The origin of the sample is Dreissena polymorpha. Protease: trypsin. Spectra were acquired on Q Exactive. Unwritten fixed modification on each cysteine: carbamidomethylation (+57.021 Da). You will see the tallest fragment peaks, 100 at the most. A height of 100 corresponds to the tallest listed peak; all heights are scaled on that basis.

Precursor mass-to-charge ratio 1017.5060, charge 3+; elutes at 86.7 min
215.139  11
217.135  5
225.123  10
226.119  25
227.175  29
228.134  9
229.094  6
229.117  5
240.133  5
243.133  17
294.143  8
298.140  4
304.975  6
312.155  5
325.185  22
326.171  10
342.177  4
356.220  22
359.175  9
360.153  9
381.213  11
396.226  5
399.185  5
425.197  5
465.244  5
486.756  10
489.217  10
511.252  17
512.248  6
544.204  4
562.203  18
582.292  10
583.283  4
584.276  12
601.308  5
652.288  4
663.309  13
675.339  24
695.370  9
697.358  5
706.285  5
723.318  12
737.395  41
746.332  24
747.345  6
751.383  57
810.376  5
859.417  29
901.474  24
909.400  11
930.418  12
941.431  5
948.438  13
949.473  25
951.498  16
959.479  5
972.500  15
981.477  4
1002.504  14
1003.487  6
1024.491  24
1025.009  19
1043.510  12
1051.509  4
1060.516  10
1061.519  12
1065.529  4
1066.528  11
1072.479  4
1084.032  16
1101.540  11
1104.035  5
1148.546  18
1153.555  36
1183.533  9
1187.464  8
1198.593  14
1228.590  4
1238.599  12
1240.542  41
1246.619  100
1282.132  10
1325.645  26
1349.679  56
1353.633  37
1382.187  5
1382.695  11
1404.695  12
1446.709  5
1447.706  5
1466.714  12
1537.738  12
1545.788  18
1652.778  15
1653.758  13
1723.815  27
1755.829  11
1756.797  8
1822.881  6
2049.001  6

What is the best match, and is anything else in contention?
1. LLEMNLMSAPQVADAILGNQMFTHYDK - 90%

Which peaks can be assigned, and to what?
- 425.197: y3
- 663.309: y5
- 810.376: y6
- 941.431: y7
- 1183.533: y9
- 1240.542: y10
- 1353.633: y11
- 1466.714: y12
- 1537.738: y13
- 1652.778: y14
- 1723.815: y15
- 1822.881: y16
- 1024.491: y18 2+
- 227.175: b2
- 356.220: b3
- 601.308: b5
- 1003.487: b9
- 1228.590: b11
- 1051.509: y19-NH3 2+
- 583.283: b5-H2O
- 584.276: b5-NH3
- 697.358: b6-NH3
- 325.185: internal PQV
- 359.175: internal MNL
- 396.226: internal APQV
- 511.252: internal PQVAD
- 582.292: internal PQVADA

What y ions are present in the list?
y3, y5, y6, y7, y9, y10, y11, y12, y13, y14, y15, y16 and y18.